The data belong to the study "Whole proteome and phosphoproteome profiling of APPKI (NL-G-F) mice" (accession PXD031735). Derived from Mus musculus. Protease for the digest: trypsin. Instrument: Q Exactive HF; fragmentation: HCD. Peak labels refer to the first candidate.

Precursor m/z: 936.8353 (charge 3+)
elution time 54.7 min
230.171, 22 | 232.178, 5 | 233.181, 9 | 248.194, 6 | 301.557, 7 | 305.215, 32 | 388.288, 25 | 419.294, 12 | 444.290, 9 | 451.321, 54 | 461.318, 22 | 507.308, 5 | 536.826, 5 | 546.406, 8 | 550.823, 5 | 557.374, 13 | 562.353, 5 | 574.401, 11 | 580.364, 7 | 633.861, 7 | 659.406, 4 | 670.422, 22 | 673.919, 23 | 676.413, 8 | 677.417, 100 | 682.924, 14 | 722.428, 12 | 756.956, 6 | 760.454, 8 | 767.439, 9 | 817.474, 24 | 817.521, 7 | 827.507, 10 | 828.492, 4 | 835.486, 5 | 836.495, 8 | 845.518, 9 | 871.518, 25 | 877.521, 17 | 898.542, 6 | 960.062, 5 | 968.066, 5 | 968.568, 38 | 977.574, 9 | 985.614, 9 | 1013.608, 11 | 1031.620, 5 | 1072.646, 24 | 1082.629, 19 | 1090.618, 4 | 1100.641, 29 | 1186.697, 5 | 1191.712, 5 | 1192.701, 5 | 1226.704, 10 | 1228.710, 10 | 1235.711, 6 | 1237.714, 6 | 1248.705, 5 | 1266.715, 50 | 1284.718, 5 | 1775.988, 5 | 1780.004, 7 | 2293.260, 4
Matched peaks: y1 = 451.321, y2 = 580.364, y3 = 677.417, b1 = 461.318, b2 = 574.401, b5 = 845.518, b7 = 1013.608, b7 2+ = 507.308, b8 = 1100.641, b8 2+ = 550.823, y2-H2O = 562.353, y3-H2O = 659.406, y4-H3PO4 = 760.454, y5-H3PO4 = 817.474, y7-H3PO4 2+ = 673.919, b2-NH3 = 557.374, b5-H2O = 827.507, b5-NH3 = 828.492, b8-H2O = 1082.629, b10-H3PO4 = 1266.715, b10-H3PO4 2+ = 633.861, b12-H3PO4 2+ = 898.542, a2 = 546.406, a5 = 817.521, a7 = 985.614, a8 = 1072.646, tag ion = 305.215
Peptide: (tmtpro)-RLPSSPASPS(ph)PK(tmtpro)GT(ph)PEK(tmtpro)
Probability: 0.99
PTMs: a TMTpro tag on the N-terminus, phosphorylation on S10, a TMTpro tag on K12, phosphorylation on T14 and a TMTpro tag on K17 | Formula: C99[13C]21H203N25[15N]6O40P2 | Calculated mass: 2807.4805 Da | Precursor mass error: +1.3 ppm | Bonds covered: 8 of 16 | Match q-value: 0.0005 | Protein match: Band 4.1-like protein 1 (Epb41l1, Q9Z2H5) | Species: Mus musculus | Order not shown by the fragments: P3-S5, P6-A7, P9-T14